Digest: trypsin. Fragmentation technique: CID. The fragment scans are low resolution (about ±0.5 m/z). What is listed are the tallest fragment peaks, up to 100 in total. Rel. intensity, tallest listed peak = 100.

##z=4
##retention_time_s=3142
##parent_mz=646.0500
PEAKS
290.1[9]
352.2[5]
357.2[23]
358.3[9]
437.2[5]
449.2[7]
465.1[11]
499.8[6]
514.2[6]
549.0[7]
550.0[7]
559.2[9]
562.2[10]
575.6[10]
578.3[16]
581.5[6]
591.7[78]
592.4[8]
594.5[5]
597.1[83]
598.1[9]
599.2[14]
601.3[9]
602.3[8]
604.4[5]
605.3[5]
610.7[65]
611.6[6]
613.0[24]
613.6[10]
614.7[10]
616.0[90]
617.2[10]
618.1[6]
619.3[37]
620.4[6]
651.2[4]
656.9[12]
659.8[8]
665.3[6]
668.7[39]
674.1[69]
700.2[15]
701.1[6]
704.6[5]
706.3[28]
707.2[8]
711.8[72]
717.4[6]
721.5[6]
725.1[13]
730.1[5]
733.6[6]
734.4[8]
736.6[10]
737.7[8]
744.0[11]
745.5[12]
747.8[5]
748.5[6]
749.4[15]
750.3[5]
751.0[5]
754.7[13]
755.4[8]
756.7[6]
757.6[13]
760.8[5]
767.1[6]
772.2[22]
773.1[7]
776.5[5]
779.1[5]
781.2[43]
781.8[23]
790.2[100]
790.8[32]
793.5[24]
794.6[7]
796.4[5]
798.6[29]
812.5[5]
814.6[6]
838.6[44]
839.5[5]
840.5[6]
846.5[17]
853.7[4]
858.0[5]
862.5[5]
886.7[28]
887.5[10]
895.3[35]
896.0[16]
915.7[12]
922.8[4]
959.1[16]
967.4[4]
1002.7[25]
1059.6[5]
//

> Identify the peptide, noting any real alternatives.
GM(+15.99)FLISSGPPEMYEVHAASRDDR [90%] or GMFLISSGPPEM(+15.99)YEVHAASRDDR [10%]

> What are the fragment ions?
y2: 290.1
y11^2: 659.8
y14^2: 838.6
y15^3: 591.7
y16^2: 915.7
y16^3: 610.7
y17^2: 959.1
y18^2: 1002.7
y18^3: 668.7
b3: 352.2
b4: 465.1
b5: 578.3
b6: 665.3
b7-H2O: 734.4
y7 or y13^2: 790.2

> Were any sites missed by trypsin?
n = 1; after R20.